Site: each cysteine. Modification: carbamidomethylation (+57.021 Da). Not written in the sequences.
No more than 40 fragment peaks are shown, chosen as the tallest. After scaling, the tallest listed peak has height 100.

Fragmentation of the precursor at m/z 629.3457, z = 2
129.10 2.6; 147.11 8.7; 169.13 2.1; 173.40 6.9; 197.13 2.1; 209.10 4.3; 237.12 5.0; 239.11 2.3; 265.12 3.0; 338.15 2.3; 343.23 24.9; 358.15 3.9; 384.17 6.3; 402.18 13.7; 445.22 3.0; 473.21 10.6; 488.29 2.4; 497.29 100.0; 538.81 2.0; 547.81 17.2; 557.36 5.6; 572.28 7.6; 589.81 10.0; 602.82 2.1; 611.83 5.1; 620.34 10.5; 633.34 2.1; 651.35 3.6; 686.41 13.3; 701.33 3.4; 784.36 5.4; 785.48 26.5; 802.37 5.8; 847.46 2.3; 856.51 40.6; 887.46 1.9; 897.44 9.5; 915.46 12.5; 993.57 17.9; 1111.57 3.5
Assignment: YTHAVETLPVK (high, 99%)
PTMs: none | Error: +0.3 ppm | Matched intensity: 91% | Cleavages seen: 9 of 10 | Protein: Foldase protein PrsA (prsA, A0A0D8FUV8) | Location: 233-243 | Species: Ferrimicrobium acidiphilum | Specificity: one end was not made by the enzyme | Order not shown by the fragments: P9-V10
Explained peaks:
129.10 2.6 y1-H2O; 147.11 8.7 y1; 169.13 2.1 int PV-CO; 173.40 6.9 unassigned; 197.13 2.1 int PV; 209.10 4.3 int HA; 237.12 5.0 a2; 239.11 2.3 int TH; 265.12 3.0 b2; 338.15 2.3 unassigned; 343.23 24.9 y3; 358.15 3.9 unassigned; 384.17 6.3 b3-H2O; 402.18 13.7 b3; 445.22 3.0 a4; 473.21 10.6 b4; 488.29 2.4 y9-H2O++; 497.29 100.0 y9++; 538.81 2.0 y10-H2O++; 547.81 17.2 y10++; 557.36 5.6 y5; 572.28 7.6 b5; 589.81 10.0 unassigned; 602.82 2.1 unassigned; 611.83 5.1 unassigned; 620.34 10.5 p-H2O++; 633.34 2.1 unassigned; 651.35 3.6 unassigned; 686.41 13.3 y6; 701.33 3.4 b6; 784.36 5.4 b7-H2O; 785.48 26.5 y7; 802.37 5.8 b7; 847.46 2.3 unassigned; 856.51 40.6 y8; 887.46 1.9 a8; 897.44 9.5 b8-H2O; 915.46 12.5 b8; 993.57 17.9 y9; 1111.57 3.5 b10

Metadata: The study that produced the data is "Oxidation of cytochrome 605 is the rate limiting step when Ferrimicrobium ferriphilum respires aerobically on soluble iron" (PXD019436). The analysed material came from Ferrimicrobium acidiphilum DSM 19497. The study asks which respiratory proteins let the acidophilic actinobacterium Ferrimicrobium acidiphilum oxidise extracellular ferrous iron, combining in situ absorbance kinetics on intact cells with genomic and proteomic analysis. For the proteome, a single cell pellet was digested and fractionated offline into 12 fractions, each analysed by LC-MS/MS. Sample details: run type: fraction series; strain: DSM 19497; material: cells; fraction: basic reverse phase fraction 07. Proteolytic enzyme: trypsin. Instrument: Orbitrap Fusion, HCD.